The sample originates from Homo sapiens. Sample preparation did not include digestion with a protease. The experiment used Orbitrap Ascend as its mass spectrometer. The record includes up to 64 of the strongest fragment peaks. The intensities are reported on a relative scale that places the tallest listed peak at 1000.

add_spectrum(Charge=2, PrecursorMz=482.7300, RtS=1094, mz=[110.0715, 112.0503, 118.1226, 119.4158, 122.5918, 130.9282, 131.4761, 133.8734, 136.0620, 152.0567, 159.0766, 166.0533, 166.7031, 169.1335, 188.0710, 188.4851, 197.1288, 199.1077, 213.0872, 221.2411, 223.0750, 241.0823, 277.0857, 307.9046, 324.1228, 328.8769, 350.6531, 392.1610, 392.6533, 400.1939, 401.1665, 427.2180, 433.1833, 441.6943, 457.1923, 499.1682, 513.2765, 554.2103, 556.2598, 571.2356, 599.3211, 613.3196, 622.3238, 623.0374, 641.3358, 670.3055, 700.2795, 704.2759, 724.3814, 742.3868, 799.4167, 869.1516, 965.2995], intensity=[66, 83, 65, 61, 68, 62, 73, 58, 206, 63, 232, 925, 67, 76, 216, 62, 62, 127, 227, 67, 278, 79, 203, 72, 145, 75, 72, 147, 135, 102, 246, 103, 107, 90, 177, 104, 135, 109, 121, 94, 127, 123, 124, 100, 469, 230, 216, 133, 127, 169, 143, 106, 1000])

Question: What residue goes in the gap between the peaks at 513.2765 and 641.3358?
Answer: Gap: 128.0593 | Match: glutamine (Q) | Residue mass: 128.0586

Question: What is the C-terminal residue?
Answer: Methionine, symbol M.

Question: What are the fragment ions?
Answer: 159.0766 [y(2)-CH4SO] | 166.0533 [y(1)] | 223.0750 [y(2)] | 324.1228 [y(3)] | 400.1939 [b(4)] | 513.2765 [b(5)] | 641.3358 [b(6)] | 724.3814 [b(7)-H2O] | 742.3868 [b(7)]

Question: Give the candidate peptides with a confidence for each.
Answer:
#1 GADRLQTGM(ox) (prob. 99%)

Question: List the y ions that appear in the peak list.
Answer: y1, y2 and y3.

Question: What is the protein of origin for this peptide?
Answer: Ribosomal protein uL16-like (RPL10L, Q96L21), residues 107 to 115 (other genes whose proteins hold it: 1).